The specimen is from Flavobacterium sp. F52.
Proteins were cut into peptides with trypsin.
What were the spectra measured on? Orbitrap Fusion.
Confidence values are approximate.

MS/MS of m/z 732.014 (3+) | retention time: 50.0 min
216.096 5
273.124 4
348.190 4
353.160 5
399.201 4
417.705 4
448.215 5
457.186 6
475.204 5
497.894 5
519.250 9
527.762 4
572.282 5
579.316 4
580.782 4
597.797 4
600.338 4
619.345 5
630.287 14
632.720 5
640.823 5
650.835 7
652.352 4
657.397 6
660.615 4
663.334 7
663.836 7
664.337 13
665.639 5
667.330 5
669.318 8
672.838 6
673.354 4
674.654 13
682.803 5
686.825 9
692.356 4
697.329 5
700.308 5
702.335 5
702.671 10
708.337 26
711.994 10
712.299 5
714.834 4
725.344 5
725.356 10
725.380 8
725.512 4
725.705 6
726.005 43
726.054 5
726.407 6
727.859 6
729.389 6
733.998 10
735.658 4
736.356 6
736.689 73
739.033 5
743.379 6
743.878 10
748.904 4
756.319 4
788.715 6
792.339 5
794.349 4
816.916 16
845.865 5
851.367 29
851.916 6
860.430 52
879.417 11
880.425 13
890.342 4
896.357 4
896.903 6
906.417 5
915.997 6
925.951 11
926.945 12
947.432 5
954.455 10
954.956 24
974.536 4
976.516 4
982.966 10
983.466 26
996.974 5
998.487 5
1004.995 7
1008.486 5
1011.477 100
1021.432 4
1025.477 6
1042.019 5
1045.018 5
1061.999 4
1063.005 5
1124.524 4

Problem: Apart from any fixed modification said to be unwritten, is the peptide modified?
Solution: Negative.

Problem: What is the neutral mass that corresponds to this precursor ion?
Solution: Applying (m/z − 1.00728) × 3 yields 2193.020 Da.

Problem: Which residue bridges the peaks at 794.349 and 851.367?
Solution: That is a gap of 57.018, so it matches glycine (G) (residue mass 57.021).

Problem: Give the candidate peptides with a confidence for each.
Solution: ATGGGMSFILHASIGGSMDAASR (confidence 0.99)

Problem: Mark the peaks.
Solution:
internal TGG	216.096
internal SFI	348.190
b_6-H2O	457.186
b_6	475.204
y_5	519.250
b_11-H2O^2+	527.762
b_12^2+	572.282
y_13^2+	630.287
b_14-H2O^2+	663.334
b_14-H2O^2+ isotope	663.836
y_21^3+	674.654
y_14^2+	686.825
y_22^3+	708.337
parent-H2O^3+	726.005
y_15^2+	743.379
y_15^2+ isotope	743.878
y_8	794.349
y_16^2+	816.916
y_9	851.367
y_17-NH3^2+	851.916
y_17^2+	860.430
y_18^2+	925.951
y_10-NH3	947.432
y_19^2+	954.455
y_20^2+	982.966
y_21^2+	1011.477
y_22^2+	1061.999